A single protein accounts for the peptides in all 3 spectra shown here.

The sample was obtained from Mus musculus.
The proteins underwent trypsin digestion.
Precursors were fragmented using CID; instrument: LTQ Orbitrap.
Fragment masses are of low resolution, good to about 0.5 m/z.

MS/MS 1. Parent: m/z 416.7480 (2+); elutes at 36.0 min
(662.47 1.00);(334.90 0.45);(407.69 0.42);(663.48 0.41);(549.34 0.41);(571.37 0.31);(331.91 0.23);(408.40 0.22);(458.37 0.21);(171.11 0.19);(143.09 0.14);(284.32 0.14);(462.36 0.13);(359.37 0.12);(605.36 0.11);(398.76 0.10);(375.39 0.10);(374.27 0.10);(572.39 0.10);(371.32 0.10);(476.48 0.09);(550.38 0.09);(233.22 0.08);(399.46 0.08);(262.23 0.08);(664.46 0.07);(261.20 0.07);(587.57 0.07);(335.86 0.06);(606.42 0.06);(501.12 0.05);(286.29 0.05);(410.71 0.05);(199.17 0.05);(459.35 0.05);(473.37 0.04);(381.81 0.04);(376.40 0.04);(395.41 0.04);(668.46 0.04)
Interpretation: AVLSSLSR (confidence 0.99)
Marked peaks:
143.09,a2
171.11,b2
262.23,y2
284.32,b3
331.91,y6^2
371.32,b4
375.39,y3
376.40,y3 iso1
407.69,prec-H2O^2
458.37,b5
459.35,b5 iso1
462.36,y4
549.34,y5
550.38,y5 iso1
571.37,b6
572.39,b6 iso1
662.47,y6
663.48,y6 iso1

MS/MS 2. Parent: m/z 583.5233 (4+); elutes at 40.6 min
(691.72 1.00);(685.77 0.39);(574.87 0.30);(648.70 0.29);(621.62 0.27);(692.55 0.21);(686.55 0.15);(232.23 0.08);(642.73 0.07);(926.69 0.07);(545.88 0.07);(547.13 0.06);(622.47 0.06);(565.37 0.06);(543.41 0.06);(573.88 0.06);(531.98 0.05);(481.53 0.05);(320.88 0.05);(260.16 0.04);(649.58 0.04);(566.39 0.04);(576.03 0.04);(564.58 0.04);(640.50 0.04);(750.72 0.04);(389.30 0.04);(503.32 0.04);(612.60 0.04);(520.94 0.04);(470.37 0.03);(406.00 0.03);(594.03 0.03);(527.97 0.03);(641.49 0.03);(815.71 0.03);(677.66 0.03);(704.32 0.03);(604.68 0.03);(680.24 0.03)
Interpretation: C(cam)VEWEKEEGGSTEAVHSGLAR (confidence 0.99)
Marked peaks:
232.23,a2
260.16,b2
389.30,b3
503.32,y5
520.94,y10^2
564.58,y11^2
621.62,y13^2
640.50,y6
648.70,y18^3
685.77,y14^2
691.72,y19^3
704.32,b5

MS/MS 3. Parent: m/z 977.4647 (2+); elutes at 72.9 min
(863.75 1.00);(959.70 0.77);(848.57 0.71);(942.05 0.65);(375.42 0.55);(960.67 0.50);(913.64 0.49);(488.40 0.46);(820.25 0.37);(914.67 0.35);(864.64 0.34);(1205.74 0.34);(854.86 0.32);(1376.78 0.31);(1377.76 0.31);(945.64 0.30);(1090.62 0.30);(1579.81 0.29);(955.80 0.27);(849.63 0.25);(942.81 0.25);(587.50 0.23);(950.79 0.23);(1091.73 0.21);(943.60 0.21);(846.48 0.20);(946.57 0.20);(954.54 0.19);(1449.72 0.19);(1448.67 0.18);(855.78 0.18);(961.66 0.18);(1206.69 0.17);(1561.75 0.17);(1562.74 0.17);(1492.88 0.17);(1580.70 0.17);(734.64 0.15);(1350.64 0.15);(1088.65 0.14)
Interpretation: EVSFDGNDLENM(ox)VLSLR (confidence 0.99)
Marked peaks:
375.42,y3
488.40,y4
587.50,y5
734.64,y6
820.25,y14^2
846.48,b8-H2O
848.57,y7
849.63,y7 iso1
863.75,y15^2
1088.65,b10-H2O
1090.62,y9
1091.73,y9 iso1
1205.74,y10
1206.69,y10 iso1
1350.64,b12-NH3
1376.78,y12
1377.76,y12 iso1
1448.67,b13-H2O
1449.72,b13-NH3
1561.75,b14-H2O
1579.81,b14
1580.70,b14 iso1

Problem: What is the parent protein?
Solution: HECT domain E3 ubiquitin protein ligase 4 (Hectd4, E9Q2E4).